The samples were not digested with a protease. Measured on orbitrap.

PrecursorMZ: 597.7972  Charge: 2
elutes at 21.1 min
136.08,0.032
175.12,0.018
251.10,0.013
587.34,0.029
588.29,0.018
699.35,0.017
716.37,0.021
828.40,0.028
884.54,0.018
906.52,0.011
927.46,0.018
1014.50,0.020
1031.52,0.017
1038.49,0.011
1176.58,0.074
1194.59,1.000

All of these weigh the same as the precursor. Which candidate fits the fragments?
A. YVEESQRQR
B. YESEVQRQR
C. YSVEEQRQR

Candidate C, YSVEEQRQR. Matched b and y ions: 3 for A, 3 for B and 5 for C.

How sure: secure
Assigned peaks:
m/z 136.08: Imm-Y
m/z 175.12: y1
m/z 251.10: b2
m/z 587.34: y4
m/z 699.35: y5-NH3
m/z 716.37: y5
m/z 828.40: y6-NH3
m/z 927.46: y7-NH3
m/z 1014.50: y8-NH3
m/z 1031.52: y8
m/z 1194.59: precursor